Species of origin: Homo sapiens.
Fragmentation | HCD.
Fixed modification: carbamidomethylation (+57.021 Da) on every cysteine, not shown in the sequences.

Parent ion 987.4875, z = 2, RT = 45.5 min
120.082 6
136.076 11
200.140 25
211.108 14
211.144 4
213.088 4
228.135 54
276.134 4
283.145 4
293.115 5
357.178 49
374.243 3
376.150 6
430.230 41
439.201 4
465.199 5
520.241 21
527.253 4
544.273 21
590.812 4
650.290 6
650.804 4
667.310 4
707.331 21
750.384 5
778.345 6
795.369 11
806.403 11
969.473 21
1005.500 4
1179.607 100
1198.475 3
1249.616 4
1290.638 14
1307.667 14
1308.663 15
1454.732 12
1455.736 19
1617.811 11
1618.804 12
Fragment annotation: 430.230 is y4, 544.273 is y5, 707.331 is y6, 806.403 is y7, 969.473 is y8, 1179.607 is y10, 1307.667 is y11, 1454.732 is y12, 1617.811 is y13, 228.135 is b2, 357.178 is b3, 520.241 is b4, 667.310 is b5, 795.369 is b6, 1005.500 is b8, 1290.638 is y11-17, 211.108 is b2-17, 778.345 is b6-17, 1249.616 is b10-18, 200.140 is a2, 211.144 is internal-PI, 276.134 is internal-FQ, 293.115 is internal-EY, 439.201 is internal-YFQ, 750.384 is internal-PIYVYN, 120.082 is imm F, 136.076 is imm Y, 1308.663 is y11 isotope, 1455.736 is y12 isotope, 1618.804 is y13 isotope
Proposed peptides:
- NLEYFQPIYVYNPGEK: firm
Modifications: none; Monoisotopic mass: 1972.9571 Da; Protein: Ecto-ADP-ribosyltransferase 3 (ART3, Q13508); Residues: 270-285; Precursor neutral mass: 1972.960 Da; Order taken from the database: N1-L2, P7-I8, P13-K16